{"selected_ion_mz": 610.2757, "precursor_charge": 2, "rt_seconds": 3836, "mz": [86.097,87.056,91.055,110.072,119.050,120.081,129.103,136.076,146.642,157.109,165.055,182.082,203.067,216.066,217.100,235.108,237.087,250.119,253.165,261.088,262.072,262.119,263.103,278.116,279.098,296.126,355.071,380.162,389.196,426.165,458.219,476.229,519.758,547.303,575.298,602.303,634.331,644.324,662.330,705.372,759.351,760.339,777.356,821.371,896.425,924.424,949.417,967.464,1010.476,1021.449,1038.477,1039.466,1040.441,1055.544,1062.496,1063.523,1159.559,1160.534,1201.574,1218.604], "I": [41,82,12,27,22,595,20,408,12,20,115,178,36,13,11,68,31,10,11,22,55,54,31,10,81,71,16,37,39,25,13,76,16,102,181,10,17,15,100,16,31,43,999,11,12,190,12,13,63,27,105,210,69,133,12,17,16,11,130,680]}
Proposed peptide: RTMSVSDFNY
Match probability: 0.99
Modified residues: none | Calculated monoisotopic mass: 1218.5339 Da | Bonds covered: 7 of 9 | Protein match: Erbin (ERBIN, Q96RT1) | Protein's organism: Homo sapiens
Matched peaks:
- y1, 182.082
- y2, 296.126
- b3, 389.196
- b4, 476.229
- b5, 575.298
- b6, 662.330
- b7, 777.356
- b8, 924.424
- b9, 1038.477
- y2-H2O, 278.116
- y2-NH3, 279.098
- y3-NH3, 426.165
- b4-H2O, 458.219
- b6-H2O, 644.324
- b7-H2O, 759.351
- b9-NH3, 1021.449
- a5, 547.303
- a6, 634.331
- a8, 896.425
- a9, 1010.476
- internal SD, 203.067
- internal DF-CO, 235.108
- internal FN, 262.119
- internal DF, 263.103
- Imm-N, 87.056
- Imm-F, 120.081
- Imm-Y, 136.076

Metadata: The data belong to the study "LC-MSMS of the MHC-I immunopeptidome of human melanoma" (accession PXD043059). The biological source of the sample is Homo sapiens. Conditions of this sample: extract: MHC class I immunoprecipitated peptides. Protease digestion: not performed. Spectrometer: orbitrap.